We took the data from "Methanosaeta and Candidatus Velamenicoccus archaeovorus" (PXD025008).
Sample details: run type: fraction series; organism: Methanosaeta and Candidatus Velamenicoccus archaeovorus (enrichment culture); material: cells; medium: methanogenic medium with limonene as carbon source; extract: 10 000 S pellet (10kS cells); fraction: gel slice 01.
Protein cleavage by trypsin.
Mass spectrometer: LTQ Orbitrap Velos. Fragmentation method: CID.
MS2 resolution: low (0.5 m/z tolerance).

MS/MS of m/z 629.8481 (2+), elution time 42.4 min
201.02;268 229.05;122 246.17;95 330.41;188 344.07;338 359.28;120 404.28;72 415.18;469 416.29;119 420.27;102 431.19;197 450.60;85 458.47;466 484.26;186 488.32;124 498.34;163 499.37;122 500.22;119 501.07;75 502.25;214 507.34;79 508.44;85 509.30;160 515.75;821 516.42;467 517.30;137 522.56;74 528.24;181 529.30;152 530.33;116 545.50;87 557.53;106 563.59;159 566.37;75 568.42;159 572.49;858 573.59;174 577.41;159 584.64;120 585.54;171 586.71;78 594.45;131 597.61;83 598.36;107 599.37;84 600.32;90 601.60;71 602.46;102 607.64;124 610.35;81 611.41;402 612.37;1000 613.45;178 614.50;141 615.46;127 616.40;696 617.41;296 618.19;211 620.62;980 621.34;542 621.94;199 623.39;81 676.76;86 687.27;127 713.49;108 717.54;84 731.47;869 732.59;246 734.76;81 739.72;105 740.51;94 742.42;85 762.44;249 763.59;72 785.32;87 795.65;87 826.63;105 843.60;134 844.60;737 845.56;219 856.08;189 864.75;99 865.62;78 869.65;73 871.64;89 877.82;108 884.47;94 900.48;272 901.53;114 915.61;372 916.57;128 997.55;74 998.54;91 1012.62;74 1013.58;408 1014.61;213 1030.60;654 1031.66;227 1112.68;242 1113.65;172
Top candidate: DIDAIDKEIVK
Chance of being right: 0.99
Formula: C55H95N13O20; Calculated monoisotopic mass: 1257.6816 Da; Explained intensity: 50%; Backbone bonds with an ion: 10 of 10; Measured neutral mass: 1257.682 Da; Order taken from the database: none
Ion assignments:
mz,ion
246.17,y2
344.07,b3
359.28,y3
415.18,b4
416.29,b4 13C
458.47,y8^2+
488.32,y4
515.75,y9^2+
528.24,b5
572.49,y10^2+
616.40,y5
617.41,y5 13C
620.62,precursor-18^2+
713.49,y6-18
731.47,y6
732.59,y6 13C
844.60,y7
845.56,y7 13C
900.48,b8
901.53,b8 13C
915.61,y8
916.57,y8 13C
1012.62,y9-18
1013.58,b9
1014.61,b9 13C
1030.60,y9
1031.66,y9 13C
1112.68,b10
1113.65,b10 13C